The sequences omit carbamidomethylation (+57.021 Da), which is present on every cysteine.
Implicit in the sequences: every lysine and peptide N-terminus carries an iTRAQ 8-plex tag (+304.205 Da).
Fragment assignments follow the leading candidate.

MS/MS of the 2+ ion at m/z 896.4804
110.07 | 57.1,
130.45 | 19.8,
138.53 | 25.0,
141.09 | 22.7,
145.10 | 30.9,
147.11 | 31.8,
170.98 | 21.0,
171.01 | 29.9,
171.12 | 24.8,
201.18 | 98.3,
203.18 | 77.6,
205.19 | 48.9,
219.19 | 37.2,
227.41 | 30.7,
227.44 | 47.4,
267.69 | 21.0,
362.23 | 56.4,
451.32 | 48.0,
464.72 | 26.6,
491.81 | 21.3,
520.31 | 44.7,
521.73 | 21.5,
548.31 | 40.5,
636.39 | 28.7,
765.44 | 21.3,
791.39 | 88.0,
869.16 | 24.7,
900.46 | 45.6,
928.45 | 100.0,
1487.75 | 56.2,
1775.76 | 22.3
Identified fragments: y1 at 451.32 | y3 at 636.39 | y4 at 765.44 | b1 at 362.23 | b2 at 548.31 | b4 at 791.39 | b5 at 928.45 | b5²⁺ at 464.72 | a2 at 520.31 | a5 at 900.46 | Imm-H at 110.07
Leading candidate: GWENHVEGQK
Est. probability: 0.99
PTMs: only the fixed ones
Backbone bonds with an ion: 7 of 9
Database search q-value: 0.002
Precursor neutral mass: 1790.946 Da

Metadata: The analysed material came from Capra hircus. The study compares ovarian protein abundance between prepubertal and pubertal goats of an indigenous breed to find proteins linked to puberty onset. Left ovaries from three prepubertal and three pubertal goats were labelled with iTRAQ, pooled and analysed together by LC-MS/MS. Cleaved with trypsin. Data acquired on Q Exactive HF.